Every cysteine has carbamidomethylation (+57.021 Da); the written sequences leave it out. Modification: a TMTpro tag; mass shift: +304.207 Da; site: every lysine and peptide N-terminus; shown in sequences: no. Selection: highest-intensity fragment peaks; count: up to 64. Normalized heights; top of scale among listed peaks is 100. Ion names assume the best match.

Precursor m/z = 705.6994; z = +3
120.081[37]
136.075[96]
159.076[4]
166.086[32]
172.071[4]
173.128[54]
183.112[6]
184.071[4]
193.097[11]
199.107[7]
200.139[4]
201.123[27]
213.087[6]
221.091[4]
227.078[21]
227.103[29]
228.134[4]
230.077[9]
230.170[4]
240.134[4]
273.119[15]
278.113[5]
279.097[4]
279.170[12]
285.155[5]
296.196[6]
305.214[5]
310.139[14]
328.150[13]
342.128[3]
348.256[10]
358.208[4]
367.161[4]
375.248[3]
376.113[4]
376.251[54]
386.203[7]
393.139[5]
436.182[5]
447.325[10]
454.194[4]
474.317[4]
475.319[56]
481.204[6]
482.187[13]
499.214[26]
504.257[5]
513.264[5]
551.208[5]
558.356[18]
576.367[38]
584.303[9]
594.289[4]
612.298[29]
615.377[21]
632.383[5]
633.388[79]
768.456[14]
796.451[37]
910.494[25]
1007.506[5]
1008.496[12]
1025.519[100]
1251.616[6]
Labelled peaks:
y1	166.086
y2	279.170
b1	376.251
b2	475.319
b3	576.367
b4	633.388
b5	796.451
b6	910.494
b7	1025.519
b9	1251.616
b3-18	558.356
b4-18	615.377
b7-18	1007.506
b7-17	1008.496
a1	348.256
a2	447.325
a5	768.456
TG internal	159.076
GN internal	172.071
VT-28 internal	173.128
VT-18 internal	183.112
GY-28 internal	193.097
PE-28 internal	199.107
NI-28 internal	200.139
VT internal	201.123
DP internal	213.087
GY internal	221.091
PE internal	227.103
NI internal	228.134
ND internal	230.077
TGN internal	273.119
YN internal	278.113
GNI internal	285.155
PET-18 internal	310.139
PET internal	328.150
DPE internal	342.128
TGNI internal	386.203
YND internal	393.139
TGYN internal	436.182
PETGN internal	499.214
PETGNI internal	612.298
Imm-F	120.081
Imm-Y	136.075
whole tag	305.214
Best hit: AVTGYNDPETGNIISLF
How sure: 0.99
Alternatives: none
Modified residues: only the fixed ones; Molecular formula: C89[13C]7H148N20[15N]2O31; Theoretical neutral mass: 2114.0856 Da; Error: -4.4 ppm; Intensity explained: 89%; Cleavages seen: 10 of 16; Source protein: Desmoplakin (Dsp, F1LMV6); Position in protein: 2342-2358; Protein's organism: Rattus norvegicus; Observed mass: 2114.076 Da; Cleavage: one end was not made by the enzyme; Order taken from the database: P8-E9, T10-S15

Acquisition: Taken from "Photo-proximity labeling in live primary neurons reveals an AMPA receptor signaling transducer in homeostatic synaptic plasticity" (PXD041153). Sample from Rattus norvegicus. Photo-proximity labeling with antibody-conjugated flavin photocatalysts was used in live primary rat neurons to biotinylate and recover proteins near the GluA1 subunit of AMPA receptors. Enriched proteins were quantified by TMT multiplexed proteomics to find interactors, leading to a calcium sensor involved in homeostatic plasticity. Sample details: material: primary neurons. Proteolysis was carried out with trypsin. Mass spectrometer used: Orbitrap Exploris 480. These are deconvoluted peaks, so an ion of higher charge, the precursor included, can appear at its 1+ m/z.